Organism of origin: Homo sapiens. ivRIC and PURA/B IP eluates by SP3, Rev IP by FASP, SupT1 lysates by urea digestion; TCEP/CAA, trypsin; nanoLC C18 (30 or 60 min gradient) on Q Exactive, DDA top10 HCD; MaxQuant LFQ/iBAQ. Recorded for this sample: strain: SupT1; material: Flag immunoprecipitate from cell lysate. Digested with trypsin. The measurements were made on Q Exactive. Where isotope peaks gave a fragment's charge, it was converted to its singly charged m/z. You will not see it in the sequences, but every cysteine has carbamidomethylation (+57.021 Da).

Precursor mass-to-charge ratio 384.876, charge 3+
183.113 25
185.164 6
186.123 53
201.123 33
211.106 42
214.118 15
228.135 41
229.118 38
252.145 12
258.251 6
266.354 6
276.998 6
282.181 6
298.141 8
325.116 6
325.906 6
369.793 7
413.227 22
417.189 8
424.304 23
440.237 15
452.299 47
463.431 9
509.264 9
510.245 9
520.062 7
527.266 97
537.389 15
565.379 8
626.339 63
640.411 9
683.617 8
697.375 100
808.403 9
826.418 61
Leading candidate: LNVEAVNTHR 0.99
Share of listed intensity explained: 62% | Backbone bonds with an ion: 5 of 9 | Neutral mass: 1151.606 Da
Peaks accounted for: 186.123 (internal NV-CO), 201.123 (internal VE-CO), 211.106 (b2-NH3), 214.118 (internal NV), 228.135 (b2), 229.118 (internal VE), 413.227 (y3), 510.245 (y4-NH3), 527.266 (y4), 697.375 (y6), 808.403 (y7-H2O), 826.418 (y7)